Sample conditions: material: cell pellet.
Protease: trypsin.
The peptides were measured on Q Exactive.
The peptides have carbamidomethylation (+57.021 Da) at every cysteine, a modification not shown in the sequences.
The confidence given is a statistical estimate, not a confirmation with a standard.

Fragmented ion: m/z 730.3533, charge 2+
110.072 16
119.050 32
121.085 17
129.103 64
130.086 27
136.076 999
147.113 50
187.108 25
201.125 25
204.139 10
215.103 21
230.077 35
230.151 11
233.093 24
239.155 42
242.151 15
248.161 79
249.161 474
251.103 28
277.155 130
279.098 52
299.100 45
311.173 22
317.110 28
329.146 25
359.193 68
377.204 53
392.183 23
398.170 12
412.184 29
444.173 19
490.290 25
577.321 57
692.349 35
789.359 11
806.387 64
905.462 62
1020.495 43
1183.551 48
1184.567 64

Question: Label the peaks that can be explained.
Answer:
147.113  y1
248.161  y2
377.204  y3
490.290  y4
577.321  y5
692.349  y6
806.387  y7
905.462  y8
1020.495  y9
1183.551  y10
277.155  b2
129.103  y1-18
130.086  y1-17
230.151  y2-18
359.193  y3-18
789.359  y7-17
249.161  a2
187.108  int. DV-28
201.125  int. SI
215.103  int. DV
230.077  int. ND
251.103  int. YD-28
279.098  int. YD
299.100  int. NDS-18
317.110  int. NDS
329.146  int. DVN
392.183  int. LYD
444.173  int. DVND
136.076  imm. Y

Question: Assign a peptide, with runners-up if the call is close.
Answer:
  YLYDVNDSIETK (99%)